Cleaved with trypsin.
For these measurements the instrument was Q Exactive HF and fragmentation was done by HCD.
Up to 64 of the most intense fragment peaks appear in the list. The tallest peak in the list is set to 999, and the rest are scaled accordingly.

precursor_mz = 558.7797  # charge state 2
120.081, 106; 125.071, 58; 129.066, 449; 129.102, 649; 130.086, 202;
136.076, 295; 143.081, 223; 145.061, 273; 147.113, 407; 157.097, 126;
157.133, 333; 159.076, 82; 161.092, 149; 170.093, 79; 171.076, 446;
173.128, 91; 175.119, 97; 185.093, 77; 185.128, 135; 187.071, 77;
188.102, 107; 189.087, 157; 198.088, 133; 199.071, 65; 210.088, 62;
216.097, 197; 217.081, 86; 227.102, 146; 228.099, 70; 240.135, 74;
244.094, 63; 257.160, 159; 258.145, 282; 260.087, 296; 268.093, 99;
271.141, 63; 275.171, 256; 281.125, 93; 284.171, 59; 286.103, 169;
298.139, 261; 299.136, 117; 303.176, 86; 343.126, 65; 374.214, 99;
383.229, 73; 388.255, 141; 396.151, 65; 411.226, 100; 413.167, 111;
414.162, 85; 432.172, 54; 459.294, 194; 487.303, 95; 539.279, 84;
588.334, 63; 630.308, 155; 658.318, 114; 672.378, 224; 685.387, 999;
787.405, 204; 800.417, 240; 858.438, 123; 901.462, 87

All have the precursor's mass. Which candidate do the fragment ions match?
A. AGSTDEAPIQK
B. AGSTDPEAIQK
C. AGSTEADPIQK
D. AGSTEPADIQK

Option B, AGSTDPEAIQK. Looking at matched b and y ions, we get 9 for A, 11 for B, 7 for C and 7 for D.

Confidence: firm, 99%
Peak identities: 129.07 [b2] | 129.10 [y1-H2O] | 130.09 [y1-NH3] | 147.11 [y1] | 188.10 [a3] | 198.09 [b3-H2O] | 216.10 [b3] | 257.16 [y2-H2O] | 258.15 [y2-NH3] | 275.17 [y2] | 298.14 [int PEA] | 299.14 [b4-H2O] | 388.26 [y3] | 411.23 [int PEAI] | 413.17 [int DPEA] | 414.16 [b5-H2O] | 432.17 [b5] | 459.29 [y4] | 539.28 [int PEAIQ] | 588.33 [y5] | 685.39 [y6] | 800.42 [y7] | 901.46 [y8]